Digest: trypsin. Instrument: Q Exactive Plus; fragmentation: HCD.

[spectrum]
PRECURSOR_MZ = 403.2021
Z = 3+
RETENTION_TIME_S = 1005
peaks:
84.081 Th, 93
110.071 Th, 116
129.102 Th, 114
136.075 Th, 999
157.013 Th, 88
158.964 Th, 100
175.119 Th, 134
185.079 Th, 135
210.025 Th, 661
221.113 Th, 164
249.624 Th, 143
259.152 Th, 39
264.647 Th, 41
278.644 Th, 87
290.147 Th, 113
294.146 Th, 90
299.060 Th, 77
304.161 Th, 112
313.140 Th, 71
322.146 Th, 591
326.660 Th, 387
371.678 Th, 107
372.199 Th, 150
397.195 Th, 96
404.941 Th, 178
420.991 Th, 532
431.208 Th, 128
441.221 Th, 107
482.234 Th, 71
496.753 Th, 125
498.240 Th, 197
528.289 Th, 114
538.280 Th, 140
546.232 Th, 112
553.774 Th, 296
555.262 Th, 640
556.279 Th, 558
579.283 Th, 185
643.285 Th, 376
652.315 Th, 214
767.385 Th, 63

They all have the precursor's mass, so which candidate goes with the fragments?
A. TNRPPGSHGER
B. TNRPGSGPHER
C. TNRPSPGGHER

Final answer: C, TNRPSPGGHER. Series b and y, matched ions: 7 for A, 9 for B and 14 for C.

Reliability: very strong, 99%
Identified fragments:
mz,ion
555.262,y5
556.279,b5
326.660,y6++
553.774,y10++
652.315,y6
498.240,y4
221.113,y3++
372.199,b3
249.624,y4++
175.119,y1
496.753,y9++
110.071,immonium H
528.289,a5
304.161,y2
441.221,y3
397.195,prec-H2O+++
278.644,b5++